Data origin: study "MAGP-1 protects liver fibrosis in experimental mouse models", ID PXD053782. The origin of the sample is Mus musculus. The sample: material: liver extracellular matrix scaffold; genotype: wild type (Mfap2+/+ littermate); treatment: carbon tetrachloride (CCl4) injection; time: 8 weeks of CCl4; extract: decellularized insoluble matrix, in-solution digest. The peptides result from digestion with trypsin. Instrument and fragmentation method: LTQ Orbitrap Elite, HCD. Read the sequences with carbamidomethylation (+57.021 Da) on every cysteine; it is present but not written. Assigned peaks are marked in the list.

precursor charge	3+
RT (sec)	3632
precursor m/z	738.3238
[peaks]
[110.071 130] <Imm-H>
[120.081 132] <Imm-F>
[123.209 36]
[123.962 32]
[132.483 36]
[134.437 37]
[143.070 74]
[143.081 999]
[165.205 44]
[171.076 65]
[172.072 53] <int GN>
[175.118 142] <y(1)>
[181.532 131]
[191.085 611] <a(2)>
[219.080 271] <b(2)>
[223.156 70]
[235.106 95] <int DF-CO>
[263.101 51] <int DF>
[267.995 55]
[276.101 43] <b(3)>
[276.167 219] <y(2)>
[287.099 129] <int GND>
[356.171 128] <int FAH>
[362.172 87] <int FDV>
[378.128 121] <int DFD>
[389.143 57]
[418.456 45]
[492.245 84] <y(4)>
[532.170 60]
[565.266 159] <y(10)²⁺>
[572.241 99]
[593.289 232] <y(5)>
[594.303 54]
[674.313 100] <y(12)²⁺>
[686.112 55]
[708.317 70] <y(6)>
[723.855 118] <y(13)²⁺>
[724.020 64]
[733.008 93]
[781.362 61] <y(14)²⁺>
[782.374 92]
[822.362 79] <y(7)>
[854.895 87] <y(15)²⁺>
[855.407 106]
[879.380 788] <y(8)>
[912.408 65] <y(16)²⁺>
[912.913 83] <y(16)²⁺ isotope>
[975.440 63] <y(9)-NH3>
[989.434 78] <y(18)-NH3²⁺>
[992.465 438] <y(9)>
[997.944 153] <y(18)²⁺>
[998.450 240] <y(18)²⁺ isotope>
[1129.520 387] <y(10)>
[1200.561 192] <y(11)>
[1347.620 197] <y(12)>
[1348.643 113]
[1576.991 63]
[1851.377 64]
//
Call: SMGNDFDVFAHIGNDTSETR
Chance of being right: 0.99
Modified residues: none
Theoretical neutral mass: 2211.9491 Da
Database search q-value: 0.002
From protein: Protein-glutamine gamma-glutamyltransferase 2 (Tgm2, P21981)
Precursor neutral mass: 2211.950 Da
Order taken from the database: S1-M2, S17-E18